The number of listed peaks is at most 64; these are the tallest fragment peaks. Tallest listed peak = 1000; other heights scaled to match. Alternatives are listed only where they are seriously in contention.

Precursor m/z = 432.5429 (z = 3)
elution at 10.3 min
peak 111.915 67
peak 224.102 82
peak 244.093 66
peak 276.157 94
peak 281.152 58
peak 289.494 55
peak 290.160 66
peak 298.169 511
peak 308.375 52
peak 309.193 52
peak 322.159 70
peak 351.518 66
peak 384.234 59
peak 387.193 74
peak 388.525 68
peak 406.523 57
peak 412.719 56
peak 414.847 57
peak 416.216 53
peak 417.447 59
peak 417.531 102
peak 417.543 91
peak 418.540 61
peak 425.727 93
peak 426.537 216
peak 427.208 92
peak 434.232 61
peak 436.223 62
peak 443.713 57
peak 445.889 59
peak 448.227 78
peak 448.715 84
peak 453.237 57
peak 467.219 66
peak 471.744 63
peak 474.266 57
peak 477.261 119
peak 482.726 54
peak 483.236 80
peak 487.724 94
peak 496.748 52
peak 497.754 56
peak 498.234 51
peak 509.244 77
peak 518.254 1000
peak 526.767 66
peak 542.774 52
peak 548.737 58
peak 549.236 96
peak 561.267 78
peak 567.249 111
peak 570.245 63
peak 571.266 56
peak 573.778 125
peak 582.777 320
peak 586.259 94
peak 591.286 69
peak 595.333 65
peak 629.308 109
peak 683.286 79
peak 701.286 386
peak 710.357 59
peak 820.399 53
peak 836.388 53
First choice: no peptide assigned
Neutral mass: 1294.607 Da

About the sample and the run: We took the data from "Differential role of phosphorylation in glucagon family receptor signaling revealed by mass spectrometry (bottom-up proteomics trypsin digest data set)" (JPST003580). Species: Homo sapiens. Proteolysis was carried out with trypsin.